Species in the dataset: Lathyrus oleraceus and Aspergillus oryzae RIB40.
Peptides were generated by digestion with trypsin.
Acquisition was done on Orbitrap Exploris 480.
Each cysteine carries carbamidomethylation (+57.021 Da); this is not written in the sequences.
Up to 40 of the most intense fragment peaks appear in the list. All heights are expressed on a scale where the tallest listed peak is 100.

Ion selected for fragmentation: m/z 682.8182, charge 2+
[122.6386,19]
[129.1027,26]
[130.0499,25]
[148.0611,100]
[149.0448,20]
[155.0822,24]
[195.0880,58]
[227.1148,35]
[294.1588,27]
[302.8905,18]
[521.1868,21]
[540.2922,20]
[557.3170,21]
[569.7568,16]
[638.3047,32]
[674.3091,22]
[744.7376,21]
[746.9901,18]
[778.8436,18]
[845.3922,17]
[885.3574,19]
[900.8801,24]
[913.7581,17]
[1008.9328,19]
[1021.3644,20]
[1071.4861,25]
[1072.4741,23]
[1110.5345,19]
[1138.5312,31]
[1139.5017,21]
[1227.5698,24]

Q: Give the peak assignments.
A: {"y(2) +HA": 227.1148, "y(10)": 1071.4861, "y(12) +GV": 1227.5698, "b(2) +HG": 195.0880, "b(3) +V": 294.1588, "b(5) +FV": 540.2922, "b(11)": 1138.5312, "b(12) 2+ +H": 638.3047, "a(11)": 1110.5345, "precursor-NH3 2+": 674.3091}

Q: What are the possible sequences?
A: HGVFVTSSEGHHA
Confidence: 99%
Could also be: none

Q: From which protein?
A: DNA, SC003 (AO090003000346, Q2ULM8, Aspergillus oryzae), residues 113 to 125.

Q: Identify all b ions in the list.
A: b2, b3, b5, b11 and b12.